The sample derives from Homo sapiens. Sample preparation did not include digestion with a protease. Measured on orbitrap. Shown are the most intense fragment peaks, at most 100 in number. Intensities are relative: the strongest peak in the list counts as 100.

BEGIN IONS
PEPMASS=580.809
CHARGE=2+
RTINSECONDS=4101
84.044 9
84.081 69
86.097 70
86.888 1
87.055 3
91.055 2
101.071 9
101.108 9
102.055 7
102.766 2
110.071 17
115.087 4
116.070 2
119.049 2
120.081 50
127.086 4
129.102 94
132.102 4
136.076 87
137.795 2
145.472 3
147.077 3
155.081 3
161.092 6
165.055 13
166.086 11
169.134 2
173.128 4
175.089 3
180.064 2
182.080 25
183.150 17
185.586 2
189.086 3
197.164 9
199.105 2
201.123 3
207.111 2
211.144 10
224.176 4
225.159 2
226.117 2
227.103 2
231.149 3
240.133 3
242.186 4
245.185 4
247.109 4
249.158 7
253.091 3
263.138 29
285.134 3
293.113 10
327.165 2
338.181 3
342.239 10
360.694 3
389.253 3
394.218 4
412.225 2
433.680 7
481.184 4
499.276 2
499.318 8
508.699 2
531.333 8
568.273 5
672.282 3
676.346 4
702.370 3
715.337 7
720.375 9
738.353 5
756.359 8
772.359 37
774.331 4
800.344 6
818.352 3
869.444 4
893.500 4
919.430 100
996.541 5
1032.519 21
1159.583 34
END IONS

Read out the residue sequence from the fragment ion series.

A neutral mass of 1159.603 Da follows from the precursor at m/z 580.809 with charge 2+.

y series from the C-terminal end, starting value H2O + H+ (19.018):
y1 182.080: +163.062 = Y
y2 338.181: +156.101 = R
y4 568.273: +230.092 = a gap, perhaps E + T, or M + V
y5 715.337: +147.064 = F
y6 772.359: +57.022 = G
y7 919.430: +147.071 = F
y8 1032.519: +113.089 = L/I
From the end of the y ladder to the whole peptide (MH+): 128.09 = K

Starting from a proton (1.007), the b series reads from the N-terminus:
b2 242.186: +241.179 = a gap, perhaps K + L/I
b3 389.253: +147.067 = F

Result: KLFGF(230.092 Da)RY, incomplete where a mass is shown. I and L are not distinguished.

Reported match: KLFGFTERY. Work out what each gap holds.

- TE: calculated 230.090, observed 230.092
Calculated mass 1159.603 Da; observed 1159.603 Da.

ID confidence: very strong, 99%
Assigned peaks: 84.044 -> imm(E-H2O) | 84.081 -> imm(K-NH3) | 86.097 -> imm(L/I) | 101.108 -> a1 | 102.055 -> imm(E) | 120.081 -> imm(F) | 136.076 -> imm(Y) | 182.080 -> y1 | 224.176 -> b2-H2O | 225.159 -> b2-NH3 | 242.186 -> b2 | 338.181 -> y2 | 389.253 -> b3 | 412.225 -> b7²⁺ | 568.273 -> y4 | 715.337 -> y5 | 772.359 -> y6 | 919.430 -> y7 | 1032.519 -> y8